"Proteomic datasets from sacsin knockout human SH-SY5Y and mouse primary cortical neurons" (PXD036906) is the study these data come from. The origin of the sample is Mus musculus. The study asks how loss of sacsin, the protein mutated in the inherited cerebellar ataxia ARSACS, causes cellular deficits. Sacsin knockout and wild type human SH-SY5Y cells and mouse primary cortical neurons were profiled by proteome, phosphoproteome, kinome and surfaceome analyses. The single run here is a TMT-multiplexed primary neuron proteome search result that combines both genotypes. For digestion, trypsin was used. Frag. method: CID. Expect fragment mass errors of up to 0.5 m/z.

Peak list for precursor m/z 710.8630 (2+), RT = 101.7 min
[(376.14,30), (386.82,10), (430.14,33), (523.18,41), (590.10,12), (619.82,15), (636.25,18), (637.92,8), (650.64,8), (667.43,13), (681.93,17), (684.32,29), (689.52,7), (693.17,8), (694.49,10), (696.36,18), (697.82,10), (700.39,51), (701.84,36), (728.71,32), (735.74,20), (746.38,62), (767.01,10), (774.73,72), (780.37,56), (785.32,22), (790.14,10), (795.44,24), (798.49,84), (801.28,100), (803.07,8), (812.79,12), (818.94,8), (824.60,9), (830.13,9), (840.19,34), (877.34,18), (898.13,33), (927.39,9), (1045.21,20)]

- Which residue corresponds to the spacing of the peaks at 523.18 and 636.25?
  The spacing comes out at 113.07. That corresponds to leucine or isoleucine (L/I), residue mass 113.08.

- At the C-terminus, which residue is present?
  K (lysine).

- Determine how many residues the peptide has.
  9 residues in total.

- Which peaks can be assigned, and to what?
  376.14	y_1
523.18	y_2
636.25	y_3
785.32	b_6
1045.21	b_8
767.01	b_6-H2O
898.13	b_7 or y_5
701.84	parent-H2O 2+

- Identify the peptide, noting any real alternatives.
  [Acetyl]-SETYDFLFK[TMT6plex] (0.95)

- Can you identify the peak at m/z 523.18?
  The signal at m/z 523.18 is annotated y_2: the last 2 residues (FK), charge 1+.

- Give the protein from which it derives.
  Ras-related protein Rab-4A (Rab4a, P56371), residues 7 to 15.

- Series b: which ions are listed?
  b6 and b8.